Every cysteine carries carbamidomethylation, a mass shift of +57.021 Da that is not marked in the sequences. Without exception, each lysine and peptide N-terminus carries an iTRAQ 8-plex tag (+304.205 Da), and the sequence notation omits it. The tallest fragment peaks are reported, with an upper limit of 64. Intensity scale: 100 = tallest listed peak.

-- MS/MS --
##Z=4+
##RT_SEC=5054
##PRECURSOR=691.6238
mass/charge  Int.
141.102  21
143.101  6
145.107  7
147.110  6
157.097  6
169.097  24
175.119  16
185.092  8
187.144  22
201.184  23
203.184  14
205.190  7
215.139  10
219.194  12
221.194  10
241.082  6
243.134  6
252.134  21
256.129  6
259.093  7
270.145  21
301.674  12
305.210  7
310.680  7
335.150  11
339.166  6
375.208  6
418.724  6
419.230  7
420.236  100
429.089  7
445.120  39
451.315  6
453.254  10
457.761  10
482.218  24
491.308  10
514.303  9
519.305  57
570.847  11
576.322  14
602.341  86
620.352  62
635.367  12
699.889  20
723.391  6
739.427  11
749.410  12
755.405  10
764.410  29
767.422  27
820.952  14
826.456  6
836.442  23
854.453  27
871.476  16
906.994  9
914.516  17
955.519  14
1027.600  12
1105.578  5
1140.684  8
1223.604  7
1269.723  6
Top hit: DVTFSPATIEEELIKFCR - 99%
Elemental formula: C110[13C]14H199N29[15N]2O37S
Precursor error: -4.1 ppm
Observed mass: 2762.466 Da
Peak labels: 141.102 is int PA-CO | 157.097 is int SP-CO | 169.097 is int PA | 175.119 is y1 | 185.092 is int SP | 187.144 is int TI-CO | 215.139 is int TI | 241.082 is int EE-H2O | 243.134 is int IE | 252.134 is int PAT-H2O | 256.129 is int SPA | 259.093 is int EE | 270.145 is int PAT | 305.210 is cleaved tag | 335.150 is y2 | 420.236 is b1 | 457.761 is y4 2+ | 482.218 is y3 | 491.308 is a2 | 514.303 is y5 2+ | 519.305 is b2 | 570.847 is y6 2+ | 602.341 is b3-H2O | 620.352 is b3 | 635.367 is y7 2+ | 699.889 is y8 2+ | 739.427 is a4 | 749.410 is b4-H2O | 755.405 is y9-H2O 2+ | 764.410 is y9 2+ | 767.422 is b4 | 820.952 is y10 2+ | 826.456 is a5 | 836.442 is b5-H2O | 854.453 is b5 | 871.476 is y11 2+ | 906.994 is y12 2+ | 914.516 is y4 | 955.519 is y13 2+ | 1027.600 is y5 | 1105.578 is b8-H2O | 1140.684 is y6 | 1269.723 is y7

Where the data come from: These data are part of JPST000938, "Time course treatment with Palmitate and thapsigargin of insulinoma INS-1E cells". The sample derives from Rattus rattus. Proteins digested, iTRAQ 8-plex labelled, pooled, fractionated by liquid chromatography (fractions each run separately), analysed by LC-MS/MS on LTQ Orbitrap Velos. Sample details: material: INS-1E insulinoma cells; strain: INS-1E. The proteins had been digested by trypsin. The instrument was LTQ Orbitrap Velos, and the fragmentation method was HCD.